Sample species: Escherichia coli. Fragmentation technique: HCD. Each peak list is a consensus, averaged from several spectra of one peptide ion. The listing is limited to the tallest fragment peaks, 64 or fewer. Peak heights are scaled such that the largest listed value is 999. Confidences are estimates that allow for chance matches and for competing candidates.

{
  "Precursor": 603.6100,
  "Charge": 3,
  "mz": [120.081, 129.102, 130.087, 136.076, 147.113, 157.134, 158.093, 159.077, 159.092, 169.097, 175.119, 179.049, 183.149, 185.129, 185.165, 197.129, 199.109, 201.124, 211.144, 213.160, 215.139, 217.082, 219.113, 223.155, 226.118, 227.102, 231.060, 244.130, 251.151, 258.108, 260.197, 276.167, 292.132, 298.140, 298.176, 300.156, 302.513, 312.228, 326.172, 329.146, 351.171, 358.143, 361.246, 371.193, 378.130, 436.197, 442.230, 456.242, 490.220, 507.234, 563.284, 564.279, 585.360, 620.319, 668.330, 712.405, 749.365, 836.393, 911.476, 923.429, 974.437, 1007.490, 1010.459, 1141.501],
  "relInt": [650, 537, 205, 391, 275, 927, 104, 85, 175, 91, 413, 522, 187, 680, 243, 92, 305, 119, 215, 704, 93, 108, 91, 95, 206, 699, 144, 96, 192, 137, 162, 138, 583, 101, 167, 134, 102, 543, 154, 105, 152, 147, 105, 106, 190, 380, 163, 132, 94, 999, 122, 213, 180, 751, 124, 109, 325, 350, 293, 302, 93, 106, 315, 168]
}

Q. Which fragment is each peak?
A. 175.12 (y1), 276.17 (y2), 436.20 (y3), 507.23 (y4), 620.32 (y5), 749.37 (y6), 836.39 (y7), 923.43 (y8), 1010.46 (y9), 1141.50 (y10), 185.13 (b2), 371.19 (b4), 442.23 (b5), 668.33 (b7), 158.09 (y1-17), 157.13 (a2), 258.11 (internal-ADA), 298.14 (internal-APE), 300.16 (internal-LAD), 358.14 (internal-PEM)

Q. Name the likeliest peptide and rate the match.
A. ALADAPEMSSSELAC(cam)TR (firm)

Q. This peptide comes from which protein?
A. Glutamate--cysteine ligase (gshA, P0A6W9), residues 358 to 374.